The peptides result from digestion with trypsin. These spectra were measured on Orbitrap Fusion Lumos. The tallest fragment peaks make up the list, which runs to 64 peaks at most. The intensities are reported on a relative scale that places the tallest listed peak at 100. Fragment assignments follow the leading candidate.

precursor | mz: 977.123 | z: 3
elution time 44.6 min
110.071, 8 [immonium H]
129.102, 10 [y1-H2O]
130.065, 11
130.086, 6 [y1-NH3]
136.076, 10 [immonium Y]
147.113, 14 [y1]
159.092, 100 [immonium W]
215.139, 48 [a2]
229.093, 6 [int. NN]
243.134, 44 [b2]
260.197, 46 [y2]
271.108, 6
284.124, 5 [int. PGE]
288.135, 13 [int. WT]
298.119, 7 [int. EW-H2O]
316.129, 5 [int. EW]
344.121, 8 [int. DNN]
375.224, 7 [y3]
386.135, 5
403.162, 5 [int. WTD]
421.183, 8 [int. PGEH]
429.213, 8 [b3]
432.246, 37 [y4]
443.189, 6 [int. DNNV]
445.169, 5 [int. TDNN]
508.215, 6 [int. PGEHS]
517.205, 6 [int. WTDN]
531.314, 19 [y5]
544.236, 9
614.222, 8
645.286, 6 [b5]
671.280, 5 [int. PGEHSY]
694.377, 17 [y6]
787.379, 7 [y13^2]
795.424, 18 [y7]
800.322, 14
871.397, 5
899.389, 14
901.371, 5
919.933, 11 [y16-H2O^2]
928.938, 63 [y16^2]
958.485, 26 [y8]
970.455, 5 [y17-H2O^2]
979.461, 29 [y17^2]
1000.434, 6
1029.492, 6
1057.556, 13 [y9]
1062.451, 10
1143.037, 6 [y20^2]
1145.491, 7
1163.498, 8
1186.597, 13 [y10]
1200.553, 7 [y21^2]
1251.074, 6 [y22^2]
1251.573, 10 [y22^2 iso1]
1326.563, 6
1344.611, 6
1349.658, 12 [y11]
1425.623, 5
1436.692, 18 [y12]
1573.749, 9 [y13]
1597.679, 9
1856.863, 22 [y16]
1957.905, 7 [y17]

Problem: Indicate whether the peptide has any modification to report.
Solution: No, nothing to report.

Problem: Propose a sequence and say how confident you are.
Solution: {"IEWTDNNVTPGEHSYEVYTYVGDLK": "firm"}

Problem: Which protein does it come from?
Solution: Adhesin (CUC04_03525, A0A2G9IFJ6), residues 263 to 287 (not unique: other genes encoding it, 11).

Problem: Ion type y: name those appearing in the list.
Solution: y1, y2, y3, y4, y5, y6, y7, y8, y9, y10, y11, y12, y13, y16, y17, y20, y21 and y22.